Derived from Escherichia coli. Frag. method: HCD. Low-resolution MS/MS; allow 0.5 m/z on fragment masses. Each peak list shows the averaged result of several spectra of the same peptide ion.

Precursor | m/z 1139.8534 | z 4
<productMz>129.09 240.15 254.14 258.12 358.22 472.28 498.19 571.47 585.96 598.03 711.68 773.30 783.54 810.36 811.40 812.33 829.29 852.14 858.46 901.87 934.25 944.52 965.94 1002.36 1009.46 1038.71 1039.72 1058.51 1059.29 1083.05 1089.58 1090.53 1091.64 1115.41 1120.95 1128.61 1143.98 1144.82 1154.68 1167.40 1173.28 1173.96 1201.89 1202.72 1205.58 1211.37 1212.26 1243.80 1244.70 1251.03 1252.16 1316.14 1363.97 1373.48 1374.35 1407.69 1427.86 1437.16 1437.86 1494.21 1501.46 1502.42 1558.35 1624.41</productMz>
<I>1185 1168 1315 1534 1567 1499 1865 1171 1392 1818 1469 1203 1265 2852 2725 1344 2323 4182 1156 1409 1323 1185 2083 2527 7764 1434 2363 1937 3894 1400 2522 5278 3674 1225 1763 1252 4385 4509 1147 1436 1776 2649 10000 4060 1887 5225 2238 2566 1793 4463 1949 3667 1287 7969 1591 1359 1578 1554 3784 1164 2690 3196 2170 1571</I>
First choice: EQLEDNVVLGTLMLEQDEVDGLVSGAVHTTANTIRPPLQLIK
Probability: 0.90
Modified residues: none | Chemical formula: C198H331N53O67S | Calculated monoisotopic mass: 4555.3844 Da | Protein match: Phosphate acetyltransferase (pta, P0A9M8) | Residues: 488-529 | Species: Escherichia coli
Peak labels: 129.09 = y1-H2O | 240.15 = b2-H2O | 258.12 = b2 | 472.28 = a4 | 711.68 = y6 | 783.54 = y14(2+) | 810.36 = b7-H2O | 852.14 = y15(2+) | 901.87 = y16(2+) | 1009.46 = y19(2+) | 1115.41 = y21(2+) | 1143.98 = y22(2+) | 1173.28 = y33(3+) | 1243.80 = y35(3+) | 1251.03 = y24(2+) | 1363.97 = y12 | 1427.86 = b27(2+) or y27-H2O(2+) | 1437.16 = y27(2+) | 1501.46 = y28(2+)